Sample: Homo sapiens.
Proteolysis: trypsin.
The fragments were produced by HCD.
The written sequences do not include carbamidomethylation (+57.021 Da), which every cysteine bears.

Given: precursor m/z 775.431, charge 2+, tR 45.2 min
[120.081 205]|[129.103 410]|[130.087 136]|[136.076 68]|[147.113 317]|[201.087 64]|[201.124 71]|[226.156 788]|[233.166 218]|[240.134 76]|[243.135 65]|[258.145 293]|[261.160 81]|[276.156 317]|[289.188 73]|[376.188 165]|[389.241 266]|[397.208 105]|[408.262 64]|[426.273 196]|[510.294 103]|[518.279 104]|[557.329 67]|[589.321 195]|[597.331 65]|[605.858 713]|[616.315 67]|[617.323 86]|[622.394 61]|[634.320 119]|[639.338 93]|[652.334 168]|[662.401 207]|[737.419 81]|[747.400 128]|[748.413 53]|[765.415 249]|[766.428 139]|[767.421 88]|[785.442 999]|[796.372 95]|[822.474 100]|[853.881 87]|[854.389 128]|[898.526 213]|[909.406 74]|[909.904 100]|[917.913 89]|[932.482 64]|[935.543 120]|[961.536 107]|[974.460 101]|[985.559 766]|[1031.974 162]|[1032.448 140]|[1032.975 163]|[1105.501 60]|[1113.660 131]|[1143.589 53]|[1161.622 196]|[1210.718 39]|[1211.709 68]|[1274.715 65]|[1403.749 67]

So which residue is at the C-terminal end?
K = lysine.

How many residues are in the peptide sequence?
14 residues long.

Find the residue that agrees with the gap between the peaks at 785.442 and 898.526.
Gap of 113.084 observed, consistent with residue mass 113.084 for leucine or isoleucine (L/I).

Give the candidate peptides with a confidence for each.
  (pyro)-QDLPKSLPVAEIEK (firm, 99%)

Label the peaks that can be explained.
785.44	y7
226.16	int PK
985.56	y9
605.86	y11++
129.10	y1-H2O
147.11	y1
276.16	y2
258.15	y2-H2O
389.24	y3
765.42	b7
898.53	y8
662.40	y12++
426.27	int LPKS
1161.62	b11
589.32	y5
652.33	b6
766.43	prec-H2O++
130.09	y1-NH3
1113.66	y10
747.40	b7-H2O
634.32	b6-H2O
961.54	b9
397.21	int PVAE
518.28	y4
510.29	int PVAEI
639.34	int PVAEIE
737.42	a7
201.12	int SL
1403.75	b13
557.33	y10++
1274.72	b12
243.14	int EI
201.09	int AE
622.39	int PKSLPV
1210.72	y11

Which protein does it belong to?
ADP-ribosylation factor-like protein 4C (ARL4C, P56559), residues 129 to 142.

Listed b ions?
b6, b7, b9, b11, b12 and b13.

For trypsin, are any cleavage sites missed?
Total missed: 1 (after K5).

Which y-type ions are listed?
y1, y2, y3, y4, y5, y7, y8, y9, y10, y11 and y12.